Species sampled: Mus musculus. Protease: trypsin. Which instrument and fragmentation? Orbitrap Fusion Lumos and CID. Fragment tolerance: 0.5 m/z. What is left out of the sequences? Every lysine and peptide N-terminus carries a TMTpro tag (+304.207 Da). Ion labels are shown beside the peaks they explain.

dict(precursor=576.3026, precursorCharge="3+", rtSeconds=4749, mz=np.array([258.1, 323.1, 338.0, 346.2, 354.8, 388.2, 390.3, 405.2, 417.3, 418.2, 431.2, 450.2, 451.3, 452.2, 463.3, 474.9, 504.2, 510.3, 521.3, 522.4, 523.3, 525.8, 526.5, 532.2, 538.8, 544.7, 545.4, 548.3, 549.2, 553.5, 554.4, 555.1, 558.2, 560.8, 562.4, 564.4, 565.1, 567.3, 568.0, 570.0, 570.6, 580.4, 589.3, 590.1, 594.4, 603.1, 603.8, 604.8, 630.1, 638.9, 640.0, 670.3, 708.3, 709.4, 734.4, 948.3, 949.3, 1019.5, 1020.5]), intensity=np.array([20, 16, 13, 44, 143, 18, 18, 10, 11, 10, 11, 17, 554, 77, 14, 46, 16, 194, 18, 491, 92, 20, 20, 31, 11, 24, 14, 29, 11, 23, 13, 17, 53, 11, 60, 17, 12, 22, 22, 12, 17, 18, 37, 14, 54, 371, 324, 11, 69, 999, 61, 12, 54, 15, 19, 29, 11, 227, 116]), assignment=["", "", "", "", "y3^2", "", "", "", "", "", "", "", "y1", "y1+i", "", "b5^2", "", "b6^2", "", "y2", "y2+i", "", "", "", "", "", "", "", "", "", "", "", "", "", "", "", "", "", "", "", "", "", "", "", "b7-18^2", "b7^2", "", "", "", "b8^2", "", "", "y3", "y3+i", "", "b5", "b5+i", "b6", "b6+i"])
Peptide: SYDYDAWAK [firm]
PTMs: only the fixed ones | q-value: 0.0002 | Protein match: RNA polymerase II-associated protein 3 (Rpap3, Q9D706) | Taxon: Mus musculus